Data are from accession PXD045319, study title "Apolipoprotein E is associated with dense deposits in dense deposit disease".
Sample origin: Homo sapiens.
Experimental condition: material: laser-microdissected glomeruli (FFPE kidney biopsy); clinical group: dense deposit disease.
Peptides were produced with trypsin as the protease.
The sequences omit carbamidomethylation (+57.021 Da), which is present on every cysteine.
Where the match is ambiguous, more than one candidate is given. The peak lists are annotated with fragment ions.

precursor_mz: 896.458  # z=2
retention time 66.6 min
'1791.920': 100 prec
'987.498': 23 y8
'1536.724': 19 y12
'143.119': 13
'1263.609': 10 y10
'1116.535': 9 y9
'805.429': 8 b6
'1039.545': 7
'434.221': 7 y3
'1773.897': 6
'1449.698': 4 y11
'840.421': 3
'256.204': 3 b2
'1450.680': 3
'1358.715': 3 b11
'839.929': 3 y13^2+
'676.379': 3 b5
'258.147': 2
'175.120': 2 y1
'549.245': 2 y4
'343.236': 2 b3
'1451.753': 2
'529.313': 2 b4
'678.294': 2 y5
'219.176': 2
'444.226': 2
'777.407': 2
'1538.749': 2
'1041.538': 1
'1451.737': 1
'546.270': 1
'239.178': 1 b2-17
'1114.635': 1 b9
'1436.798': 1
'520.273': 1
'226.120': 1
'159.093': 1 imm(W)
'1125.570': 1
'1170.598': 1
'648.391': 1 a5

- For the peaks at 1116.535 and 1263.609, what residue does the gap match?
  Gap: 147.074 | Match: phenylalanine (F) | Residue mass: 147.068

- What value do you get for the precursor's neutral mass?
  1790.901 Da [(m/z − 1.00728) × 2].

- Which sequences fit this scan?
  LK[Methyl]SWFEPLVEDMQR (0.90)

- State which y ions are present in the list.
  y1, y3, y4, y5, y8, y9, y10, y11, y12 and y13.

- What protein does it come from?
  Apolipoprotein E (APOE, P02649), residues 279 to 292.

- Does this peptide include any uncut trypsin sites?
  No, none.

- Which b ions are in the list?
  b2, b3, b4, b5, b6, b9 and b11.